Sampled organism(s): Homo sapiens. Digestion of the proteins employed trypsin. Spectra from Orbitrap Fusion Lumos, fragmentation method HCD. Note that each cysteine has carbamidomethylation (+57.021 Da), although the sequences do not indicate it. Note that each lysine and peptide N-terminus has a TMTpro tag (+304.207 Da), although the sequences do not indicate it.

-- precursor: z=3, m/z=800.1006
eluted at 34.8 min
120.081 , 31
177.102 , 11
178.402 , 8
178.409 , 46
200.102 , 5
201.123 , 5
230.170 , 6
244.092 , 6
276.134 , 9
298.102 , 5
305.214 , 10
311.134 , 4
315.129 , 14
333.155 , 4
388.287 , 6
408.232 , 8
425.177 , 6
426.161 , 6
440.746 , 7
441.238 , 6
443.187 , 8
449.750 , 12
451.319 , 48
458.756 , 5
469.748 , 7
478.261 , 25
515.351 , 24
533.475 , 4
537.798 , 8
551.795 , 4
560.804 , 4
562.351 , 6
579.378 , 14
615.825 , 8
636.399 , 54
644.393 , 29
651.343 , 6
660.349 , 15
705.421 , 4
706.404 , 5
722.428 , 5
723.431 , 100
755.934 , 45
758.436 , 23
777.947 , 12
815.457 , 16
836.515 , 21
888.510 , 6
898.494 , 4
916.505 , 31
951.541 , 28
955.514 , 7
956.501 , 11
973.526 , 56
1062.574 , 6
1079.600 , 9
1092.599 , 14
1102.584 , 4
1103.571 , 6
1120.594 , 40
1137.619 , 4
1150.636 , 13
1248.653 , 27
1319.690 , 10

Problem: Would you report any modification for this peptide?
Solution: No.

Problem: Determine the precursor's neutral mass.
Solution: 2397.280 Da, the result of (m/z minus 1.00728) times 3.

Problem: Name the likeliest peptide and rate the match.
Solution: PLENGTGFQAQDISGQK (99%)

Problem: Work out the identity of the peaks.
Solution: 120.081: F immonium; 200.102: internal QA; 201.123: internal IS; 244.092: internal EN; 276.134: internal FQ; 305.214: intact tag; 315.129: internal AQD; 333.155: internal GFQ; 443.187: internal QAQD; 451.319: y1; 515.351: b2; 562.351: y2-NH3; 579.378: y2; 636.399: y3; 644.393: b3; 705.421: y4-H2O; 706.404: y4-NH3; 723.431: y4; 758.436: b4; 815.457: b5; 836.515: y5; 888.510: a6; 898.494: b6-H2O; 916.505: b6; 951.541: y6; 955.514: b7-H2O; 956.501: b7-NH3; 973.526: b7; 1062.574: y7-NH3; 1079.600: y7; 1092.599: a8; 1102.584: b8-H2O; 1103.571: b8-NH3; 1120.594: b8; 1150.636: y8; 1248.653: b9; 1319.690: b10

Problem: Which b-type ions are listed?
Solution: b2, b3, b4, b5, b6, b7, b8, b9 and b10.

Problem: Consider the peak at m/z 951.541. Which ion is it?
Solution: mz=951.541; ion=y6; description=the last 6 residues (DISGQK), charge 1+